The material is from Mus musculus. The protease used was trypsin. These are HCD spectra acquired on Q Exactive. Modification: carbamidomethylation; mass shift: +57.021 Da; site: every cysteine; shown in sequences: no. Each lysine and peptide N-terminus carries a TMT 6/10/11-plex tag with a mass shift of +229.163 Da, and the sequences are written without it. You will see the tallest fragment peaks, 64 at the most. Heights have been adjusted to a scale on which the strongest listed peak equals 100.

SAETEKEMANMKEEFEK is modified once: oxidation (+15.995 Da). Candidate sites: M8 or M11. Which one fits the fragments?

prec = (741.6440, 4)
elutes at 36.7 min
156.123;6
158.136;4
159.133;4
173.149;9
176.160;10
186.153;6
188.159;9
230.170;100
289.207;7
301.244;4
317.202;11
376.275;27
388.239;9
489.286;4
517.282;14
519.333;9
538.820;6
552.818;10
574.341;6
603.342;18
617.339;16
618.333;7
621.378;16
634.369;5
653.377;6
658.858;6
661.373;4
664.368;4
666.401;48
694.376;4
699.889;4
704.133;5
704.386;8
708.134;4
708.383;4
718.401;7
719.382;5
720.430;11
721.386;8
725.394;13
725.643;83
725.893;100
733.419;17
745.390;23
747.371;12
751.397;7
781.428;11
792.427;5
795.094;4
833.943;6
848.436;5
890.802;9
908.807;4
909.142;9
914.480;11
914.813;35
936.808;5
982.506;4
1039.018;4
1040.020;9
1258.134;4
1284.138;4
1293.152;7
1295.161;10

The peptide is SAETEKEM(ox)ANMKEEFEK, with the modification on M8. M8 accounts for y7^2 at 699.889 and y9^2 at 792.427, which M11 cannot do.

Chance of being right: 0.95
Ion assignments:
376.275  y1
781.428  y4
634.369  y6^2
699.889  y7^2
792.427  y9^2
317.202  b1
388.239  b2
517.282  b3
618.333  b4
747.371  b5
552.818  b6^2
617.339  b7^2
289.207  a1
489.286  a3
725.643  p-64^4
230.170  whole tag
725.893  p-64^4 isotope